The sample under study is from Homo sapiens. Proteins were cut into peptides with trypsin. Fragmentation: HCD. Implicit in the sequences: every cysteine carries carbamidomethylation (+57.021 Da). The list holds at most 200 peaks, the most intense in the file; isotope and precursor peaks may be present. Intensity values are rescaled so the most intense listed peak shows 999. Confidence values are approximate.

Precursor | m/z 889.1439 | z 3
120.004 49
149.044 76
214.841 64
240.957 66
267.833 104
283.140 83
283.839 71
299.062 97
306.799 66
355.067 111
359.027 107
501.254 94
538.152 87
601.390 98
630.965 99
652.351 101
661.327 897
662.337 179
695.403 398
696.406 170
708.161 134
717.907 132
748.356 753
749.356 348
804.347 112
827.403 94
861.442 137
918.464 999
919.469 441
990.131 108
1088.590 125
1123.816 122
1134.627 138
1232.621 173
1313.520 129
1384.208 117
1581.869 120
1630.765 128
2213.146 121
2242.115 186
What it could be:
  PGQVSLLGPDAVSVLGSGLGLSPGTSSGR (90%)
PTMs: none
Formula: C114H193N33O40
Theoretical neutral mass: 2664.4083 Da
Bond coverage: 8 of 28
Protein: Zinc finger protein 358 (ZNF358, Q9NW07)
Residues: 432-460
Annotated peaks: 283.14 = b3, 661.33 = y7, 695.40 = b7, 696.41 = b7 isotope, 748.36 = y8, 749.36 = y8 isotope, 861.44 = y9, 918.46 = y10, 919.47 = y10 isotope, 1134.63 = b12, 1232.62 = y14